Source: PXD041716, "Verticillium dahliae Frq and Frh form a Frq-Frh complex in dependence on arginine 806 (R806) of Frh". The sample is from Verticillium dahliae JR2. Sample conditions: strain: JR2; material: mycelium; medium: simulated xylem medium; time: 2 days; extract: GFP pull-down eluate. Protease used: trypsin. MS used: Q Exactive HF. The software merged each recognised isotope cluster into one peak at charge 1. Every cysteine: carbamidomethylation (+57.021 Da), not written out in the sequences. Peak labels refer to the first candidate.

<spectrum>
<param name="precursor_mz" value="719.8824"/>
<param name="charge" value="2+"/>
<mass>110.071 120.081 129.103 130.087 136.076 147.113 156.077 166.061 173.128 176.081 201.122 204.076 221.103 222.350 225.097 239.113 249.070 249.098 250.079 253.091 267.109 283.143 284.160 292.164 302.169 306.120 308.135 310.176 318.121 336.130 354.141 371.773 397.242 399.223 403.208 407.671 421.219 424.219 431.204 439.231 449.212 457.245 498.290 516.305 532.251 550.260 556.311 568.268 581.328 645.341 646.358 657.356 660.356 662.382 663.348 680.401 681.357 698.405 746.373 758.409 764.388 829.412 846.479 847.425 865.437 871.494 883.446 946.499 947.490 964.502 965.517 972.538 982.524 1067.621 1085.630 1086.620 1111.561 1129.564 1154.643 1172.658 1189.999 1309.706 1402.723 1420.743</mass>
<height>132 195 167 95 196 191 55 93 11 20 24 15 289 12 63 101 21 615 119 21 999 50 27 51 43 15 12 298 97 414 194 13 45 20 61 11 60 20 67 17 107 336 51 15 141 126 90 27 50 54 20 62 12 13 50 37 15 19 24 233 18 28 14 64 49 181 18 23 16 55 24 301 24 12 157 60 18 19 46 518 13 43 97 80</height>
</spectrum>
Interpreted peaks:
- 110.071: imm. H
- 120.081: imm. F
- 129.103: y1-H2O
- 130.087: y1-NH3
- 136.076: imm. Y
- 147.113: y1
- 173.128: internal SL-CO
- 201.122: internal SL
- 225.097: internal HS
- 239.113: a2
- 249.098: b2-H2O
- 267.109: b2
- 284.160: internal SLT-H2O
- 292.164: y2-H2O
- 302.169: internal SLT
- 310.176: y2
- 336.130: b3-H2O
- 354.141: b3
- 439.231: y3-H2O
- 449.212: b4-H2O
- 457.245: y3
- 550.260: b5-H2O
- 556.311: y4
- 568.268: b5
- 646.358: y11-H2O(2+)
- 657.356: y5
- 663.348: b6-H2O
- 681.357: b6
- 758.409: y6
- 764.388: b7-H2O
- 865.437: b8-H2O
- 871.494: y7
- 883.446: b8
- 964.502: b9-H2O
- 972.538: y8
- 982.524: b9
- 1067.621: y9-H2O
- 1085.630: y9
- 1154.643: y10-H2O
- 1172.658: y10
- 1309.706: y11
Candidates, best first: {"EHSLTITTVFYK": "near certain"}
Mods: none
Theoretical neutral mass: 1437.7504 Da
Cleavages seen: 11 of 11
Stretches of unproven order: none